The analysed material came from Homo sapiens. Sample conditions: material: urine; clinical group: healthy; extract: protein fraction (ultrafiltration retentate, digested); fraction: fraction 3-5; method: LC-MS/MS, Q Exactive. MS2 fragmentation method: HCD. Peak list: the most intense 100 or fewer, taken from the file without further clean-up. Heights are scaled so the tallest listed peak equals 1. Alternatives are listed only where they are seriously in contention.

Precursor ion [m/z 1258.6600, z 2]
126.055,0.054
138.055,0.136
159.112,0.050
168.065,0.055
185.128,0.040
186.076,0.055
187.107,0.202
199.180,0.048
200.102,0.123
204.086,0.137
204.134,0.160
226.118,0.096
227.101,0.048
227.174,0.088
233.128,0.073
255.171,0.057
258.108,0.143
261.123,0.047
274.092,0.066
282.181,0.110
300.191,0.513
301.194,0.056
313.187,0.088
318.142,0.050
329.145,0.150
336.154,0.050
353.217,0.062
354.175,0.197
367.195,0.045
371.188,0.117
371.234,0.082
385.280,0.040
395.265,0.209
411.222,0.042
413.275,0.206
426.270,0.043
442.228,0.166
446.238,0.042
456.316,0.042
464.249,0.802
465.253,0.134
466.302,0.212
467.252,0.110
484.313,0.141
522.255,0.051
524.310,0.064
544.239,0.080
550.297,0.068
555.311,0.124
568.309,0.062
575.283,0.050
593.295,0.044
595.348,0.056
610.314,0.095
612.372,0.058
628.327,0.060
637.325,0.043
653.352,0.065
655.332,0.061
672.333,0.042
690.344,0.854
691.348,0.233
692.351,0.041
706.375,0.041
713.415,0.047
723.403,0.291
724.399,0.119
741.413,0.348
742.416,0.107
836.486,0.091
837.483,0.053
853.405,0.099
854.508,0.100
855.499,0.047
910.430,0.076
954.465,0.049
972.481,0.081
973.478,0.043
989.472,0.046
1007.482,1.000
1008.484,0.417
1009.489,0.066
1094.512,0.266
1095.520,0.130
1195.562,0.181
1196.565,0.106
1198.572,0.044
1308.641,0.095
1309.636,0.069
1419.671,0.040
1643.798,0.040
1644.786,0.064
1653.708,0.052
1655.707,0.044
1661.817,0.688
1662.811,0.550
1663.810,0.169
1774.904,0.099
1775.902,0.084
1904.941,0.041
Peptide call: SVLLAQELPQQLTSPGYPEPYGK selected as M+1
Confidence: high
Modified residues: none | Monoisotopic mass: 2514.3006 Da | Explained intensity: 83% | Protein match: Complement C1r subcomponent-like protein (C1RL, Q9NZP8) | Position in protein: 41-63
Explained peaks: 159.112 [a(2)] | 185.128 [int. LA] | 187.107 [b(2)] | 199.180 [int. LL-CO] | 200.102 [int. AQ] | 204.134 [y(2)] | 226.118 [int. PQ] | 227.101 [int. PE] | 227.174 [int. LL] | 233.128 [int. YP-CO] | 258.108 [int. QE] | 261.123 [int. YP] | 282.181 [b(3)-H2O] | 300.191 [b(3)] | 301.194 [b(3) M+1] | 313.187 [int. LAQ] | 318.142 [int. PGY] | 329.145 [int. AQE] | 354.175 [int. PQQ] | 367.195 [y(3)] | 385.280 [a(4)] | 395.265 [b(4)-H2O] | 413.275 [b(4)] | 426.270 [int. LLAQ] | 442.228 [int. LAQE] | 446.238 [y(4)-H2O] | 456.316 [a(5)] | 464.249 [y(4)] | 465.253 [y(4) M+1] | 466.302 [b(5)-H2O] | 484.313 [b(5)] | 544.239 [int. PGYPE] | 568.309 [int. PQQLT] | 575.283 [y(5)-H2O] | 593.295 [y(5)] | 595.348 [b(6)-NH3] | 612.372 [b(6)] | 672.333 [y(6)-H2O] | 690.344 [y(6)] | 691.348 [y(6) M+1] | 692.351 [y(6) M+2] | 713.415 [a(7)] | 723.403 [b(7)-H2O] | 741.413 [b(7)] | 742.416 [b(7) M+1] | 836.486 [b(8)-H2O] | 837.483 [b(8)-H2O M+1] | 853.405 [y(7)] | 910.430 [y(8)] | 989.472 [y(9)-H2O] | 1007.482 [y(9)] | 1008.484 [y(9) M+1] | 1009.489 [y(9) M+2] | 1094.512 [y(10)] | 1095.520 [y(10) M+1] | 1195.562 [y(11)] | 1196.565 [y(11) M+1] | 1308.641 [y(12)] | 1309.636 [y(12) M+1] | 1419.671 [y(13)-NH3] | 1643.798 [y(15)-H2O] | 1644.786 [y(15)-NH3] | 1661.817 [y(15)] | 1662.811 [y(15) M+1] | 1663.810 [y(15) M+2] | 1774.904 [y(16)] | 1775.902 [y(16) M+1]